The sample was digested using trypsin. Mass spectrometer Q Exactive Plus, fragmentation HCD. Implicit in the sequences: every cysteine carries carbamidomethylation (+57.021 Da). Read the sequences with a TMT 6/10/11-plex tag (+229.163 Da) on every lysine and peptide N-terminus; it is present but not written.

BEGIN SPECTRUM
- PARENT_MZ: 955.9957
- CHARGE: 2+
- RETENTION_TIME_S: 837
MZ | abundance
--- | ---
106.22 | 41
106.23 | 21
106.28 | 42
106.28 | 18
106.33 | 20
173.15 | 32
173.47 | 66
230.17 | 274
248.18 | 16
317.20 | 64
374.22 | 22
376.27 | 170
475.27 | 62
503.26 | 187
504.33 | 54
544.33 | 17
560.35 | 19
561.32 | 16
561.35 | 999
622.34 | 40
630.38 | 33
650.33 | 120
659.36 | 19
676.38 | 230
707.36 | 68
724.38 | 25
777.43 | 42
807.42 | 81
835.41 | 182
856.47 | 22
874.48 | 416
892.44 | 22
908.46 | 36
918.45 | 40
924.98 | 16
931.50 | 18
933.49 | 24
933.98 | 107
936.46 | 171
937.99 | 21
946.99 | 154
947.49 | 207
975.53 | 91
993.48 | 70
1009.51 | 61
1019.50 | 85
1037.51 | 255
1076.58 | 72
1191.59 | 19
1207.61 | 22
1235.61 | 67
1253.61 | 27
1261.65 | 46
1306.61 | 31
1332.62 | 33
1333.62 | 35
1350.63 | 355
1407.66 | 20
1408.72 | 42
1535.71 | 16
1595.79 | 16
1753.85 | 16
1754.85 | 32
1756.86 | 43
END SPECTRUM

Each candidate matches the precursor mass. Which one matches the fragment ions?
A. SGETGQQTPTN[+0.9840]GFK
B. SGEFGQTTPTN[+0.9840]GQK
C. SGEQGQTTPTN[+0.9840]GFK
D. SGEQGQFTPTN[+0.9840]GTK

B; SGEFGQTTPTN[+0.9840]GQK.

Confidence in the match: 99%
Peak labels: tag ion (230.17) | b1+ (317.20) | b2+ (374.22) | y1+ (376.27) | a3+ (475.27) | b3+ (503.26) | y2+ (504.33) | y3-NH3+ (544.33) | y3+ (561.35) | a4+ (622.34) | b4+ (650.33) | y4-NH3+ (659.36) | y4+ (676.38) | b5+ (707.36) | y5+ (777.43) | a6+ (807.42) | b6+ (835.41) | y6-H2O+ (856.47) | y6+ (874.48) | a7+ (908.46) | b7-H2O+ (918.45) | b7+ (936.46) | parent-H2O++ (946.99) | parent-NH3++ (947.49) | y7+ (975.53) | a8+ (1009.51) | b8-H2O+ (1019.50) | b8+ (1037.51) | y8+ (1076.58) | a10+ (1207.61) | b10+ (1235.61) | y10+ (1261.65) | b11-H2O+ (1332.62) | b11-H2O+ 13C (1333.62) | b11+ (1350.63) | b12+ (1407.66) | y11+ (1408.72) | b13+ (1535.71)